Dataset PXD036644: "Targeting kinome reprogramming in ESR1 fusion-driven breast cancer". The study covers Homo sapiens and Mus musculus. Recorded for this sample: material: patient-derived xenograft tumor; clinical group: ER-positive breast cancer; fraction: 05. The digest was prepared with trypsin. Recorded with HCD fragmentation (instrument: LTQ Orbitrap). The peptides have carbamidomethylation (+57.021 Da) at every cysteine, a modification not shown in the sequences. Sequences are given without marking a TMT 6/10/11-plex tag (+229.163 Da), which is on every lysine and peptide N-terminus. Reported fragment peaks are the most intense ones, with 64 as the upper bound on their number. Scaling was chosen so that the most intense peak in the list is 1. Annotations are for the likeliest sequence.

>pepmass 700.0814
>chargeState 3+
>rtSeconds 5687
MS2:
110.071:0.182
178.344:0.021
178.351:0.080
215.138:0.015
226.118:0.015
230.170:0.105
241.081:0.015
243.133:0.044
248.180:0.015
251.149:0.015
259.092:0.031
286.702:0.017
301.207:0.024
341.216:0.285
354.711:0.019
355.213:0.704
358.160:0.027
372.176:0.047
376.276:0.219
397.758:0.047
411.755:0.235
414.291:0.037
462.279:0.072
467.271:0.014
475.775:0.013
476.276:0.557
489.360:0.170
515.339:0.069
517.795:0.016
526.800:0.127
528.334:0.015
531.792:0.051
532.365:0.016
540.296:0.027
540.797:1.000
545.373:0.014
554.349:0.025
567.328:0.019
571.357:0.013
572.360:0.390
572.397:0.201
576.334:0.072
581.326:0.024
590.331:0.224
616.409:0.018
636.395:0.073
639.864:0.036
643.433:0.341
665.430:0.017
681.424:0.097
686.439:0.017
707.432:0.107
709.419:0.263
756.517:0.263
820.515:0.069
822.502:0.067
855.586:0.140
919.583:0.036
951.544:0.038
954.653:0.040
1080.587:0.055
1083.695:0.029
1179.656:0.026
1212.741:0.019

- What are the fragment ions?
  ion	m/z
y1 +K	376.276
y2 +L	489.360
y3 +M(ox)	636.395
y4 +A	707.432
y5 +L	820.515
y6 +V	919.583
b1 +A	301.207
b2 +L	414.291
b3 +T	515.339
b4 +G	572.360
b5 +H	709.419
b5 2+	355.213
b6 +L	822.502
b6 2+	411.755
b7 +E	951.544
b7 2+	476.276
b8 +E	1080.587
b8 2+	540.797
b9 +V	1179.656
b9 2+	590.331
b10 2+ +V	639.864
y3-CH4SO	572.397
y4-CH4SO	643.433
y5-CH4SO	756.517
y6-CH4SO	855.586
y7-CH4SO	954.653
y8-CH4SO	1083.695
y9-CH4SO	1212.741
b4-H2O	554.349
b7-H2O 2+	467.271
b8-H2O 2+	531.792
b9-H2O 2+	581.326
a5	681.424
int(LT)	215.138
int(EE-H2O)	241.081
int(LE)	243.133
int(HL)	251.149
int(EE)	259.092
int(EEV)	358.160
int(LEE)	372.176
H immonium	110.071
tag ion	230.170

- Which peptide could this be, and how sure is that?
  ALTGHLEEVVLAM(ox)LK (99%)

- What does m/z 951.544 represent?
  Identity of m/z 951.544: b7 - the first 7 residues (ALTGHLE), charge 1+.

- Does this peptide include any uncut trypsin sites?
  Missed cleavages: none.

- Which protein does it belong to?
  Annexin A1 (Anxa1, P10107, Mus musculus), residues 99 to 113.